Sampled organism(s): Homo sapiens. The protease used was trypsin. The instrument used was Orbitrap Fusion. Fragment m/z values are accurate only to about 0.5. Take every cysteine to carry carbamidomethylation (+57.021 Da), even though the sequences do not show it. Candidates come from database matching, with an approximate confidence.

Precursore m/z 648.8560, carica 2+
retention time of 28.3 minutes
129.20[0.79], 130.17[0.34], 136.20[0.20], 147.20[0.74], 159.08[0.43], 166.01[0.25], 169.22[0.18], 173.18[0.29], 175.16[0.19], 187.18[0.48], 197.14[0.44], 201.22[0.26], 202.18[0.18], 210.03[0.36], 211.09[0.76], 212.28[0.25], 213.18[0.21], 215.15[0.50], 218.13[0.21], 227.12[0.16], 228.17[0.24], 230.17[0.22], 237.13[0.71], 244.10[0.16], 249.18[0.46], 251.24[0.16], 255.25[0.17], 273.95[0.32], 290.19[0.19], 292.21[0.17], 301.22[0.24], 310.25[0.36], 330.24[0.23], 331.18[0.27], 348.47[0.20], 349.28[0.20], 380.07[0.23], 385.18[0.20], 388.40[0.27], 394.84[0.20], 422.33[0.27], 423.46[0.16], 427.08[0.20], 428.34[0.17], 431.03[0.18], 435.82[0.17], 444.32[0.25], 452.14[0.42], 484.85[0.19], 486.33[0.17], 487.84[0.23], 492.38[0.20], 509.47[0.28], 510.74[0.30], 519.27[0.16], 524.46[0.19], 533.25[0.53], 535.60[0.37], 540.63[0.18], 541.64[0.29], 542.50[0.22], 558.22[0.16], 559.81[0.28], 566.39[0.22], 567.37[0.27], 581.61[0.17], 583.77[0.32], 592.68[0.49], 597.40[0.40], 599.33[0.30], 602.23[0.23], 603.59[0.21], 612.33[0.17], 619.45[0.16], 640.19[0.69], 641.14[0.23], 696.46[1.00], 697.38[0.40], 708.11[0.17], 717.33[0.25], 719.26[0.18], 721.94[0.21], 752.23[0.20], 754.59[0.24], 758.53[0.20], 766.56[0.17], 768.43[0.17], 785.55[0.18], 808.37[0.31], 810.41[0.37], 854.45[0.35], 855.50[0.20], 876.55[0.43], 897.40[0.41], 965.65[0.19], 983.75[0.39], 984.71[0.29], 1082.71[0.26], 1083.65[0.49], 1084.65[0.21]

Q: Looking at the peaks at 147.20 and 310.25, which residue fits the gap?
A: The gap amounts to 163.05; the matching residue is tyrosine (Y) at residue mass 163.06.

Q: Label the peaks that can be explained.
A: y1 +K 147.20; y2 +Y 310.25; y7 854.45; y8²⁺ +E 492.38; y9 +V 1082.71; b2 +IT 215.15; y1-H2O 129.20; y2-H2O 292.21; b2-H2O 197.14; a2 187.18; p-H2O²⁺ 640.19; Imm-Y 136.20; y7+i 855.50

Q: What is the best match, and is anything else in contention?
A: ITVETLSDKYK (prob. 99%)

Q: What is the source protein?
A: Leucine-rich repeat neuronal protein 1 (LRRN1, Q6UXK5), residues 467 to 477.

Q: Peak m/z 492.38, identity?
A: Peak m/z 492.38 -> y8²⁺: the last 8 residues (ETLSDKYK), charge 2+.

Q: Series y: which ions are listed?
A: y1, y2, y7, y8 and y9.